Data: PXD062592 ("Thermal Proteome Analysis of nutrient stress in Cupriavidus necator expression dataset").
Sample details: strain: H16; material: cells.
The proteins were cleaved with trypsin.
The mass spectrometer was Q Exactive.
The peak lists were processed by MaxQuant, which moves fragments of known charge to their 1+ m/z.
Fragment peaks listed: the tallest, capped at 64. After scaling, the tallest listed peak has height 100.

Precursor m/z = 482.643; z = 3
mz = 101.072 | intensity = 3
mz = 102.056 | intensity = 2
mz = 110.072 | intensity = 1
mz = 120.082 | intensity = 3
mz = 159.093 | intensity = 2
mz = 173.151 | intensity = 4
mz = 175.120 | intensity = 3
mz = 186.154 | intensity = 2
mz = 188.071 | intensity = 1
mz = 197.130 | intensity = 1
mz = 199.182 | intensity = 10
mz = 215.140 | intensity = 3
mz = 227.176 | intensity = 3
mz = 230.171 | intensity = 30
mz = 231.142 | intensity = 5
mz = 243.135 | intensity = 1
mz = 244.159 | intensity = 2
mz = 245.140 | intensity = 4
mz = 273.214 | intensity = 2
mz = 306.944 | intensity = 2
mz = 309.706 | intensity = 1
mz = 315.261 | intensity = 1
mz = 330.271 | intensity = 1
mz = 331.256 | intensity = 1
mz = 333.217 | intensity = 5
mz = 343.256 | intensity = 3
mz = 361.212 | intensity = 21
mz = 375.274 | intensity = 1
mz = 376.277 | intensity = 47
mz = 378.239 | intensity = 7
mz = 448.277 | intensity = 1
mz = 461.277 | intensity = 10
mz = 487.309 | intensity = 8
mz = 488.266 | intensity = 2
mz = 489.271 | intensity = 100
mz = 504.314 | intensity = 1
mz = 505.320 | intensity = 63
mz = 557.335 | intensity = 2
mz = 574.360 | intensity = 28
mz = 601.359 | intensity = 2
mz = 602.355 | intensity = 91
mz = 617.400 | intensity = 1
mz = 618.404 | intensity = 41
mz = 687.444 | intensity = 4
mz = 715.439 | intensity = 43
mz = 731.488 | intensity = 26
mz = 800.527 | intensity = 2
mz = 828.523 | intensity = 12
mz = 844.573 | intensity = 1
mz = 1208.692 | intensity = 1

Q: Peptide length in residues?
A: The peptide has 8 residues.

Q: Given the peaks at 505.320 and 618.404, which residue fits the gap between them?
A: The gap comes to 113.084. The residue that fits is leucine or isoleucine (L/I), residue mass 113.084.

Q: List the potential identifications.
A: {"[TMT6plex]-MQIILLEK[TMT6plex]": "99%"}

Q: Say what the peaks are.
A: {"b2": 489.271, "b3": 602.355, "y2": 505.320, "y1": 376.277, "b4": 715.439, "y3": 618.404, "whole tag": 230.171, "a3": 574.360, "y4": 731.488, "b1": 361.212, "b5": 828.523, "int(II-CO)": 199.182, "a2": 461.277, "y2-H2O": 487.309, "a1": 333.217, "a4": 687.444, "int(LE-CO)": 215.140, "int(II)": 227.176, "imm Q": 101.072, "imm E": 102.056, "y2-H2O²⁺": 244.159, "a5": 800.527, "int(LE)": 243.135, "y5": 844.573, "y3²⁺": 309.706}

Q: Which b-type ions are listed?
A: b1, b2, b3, b4 and b5.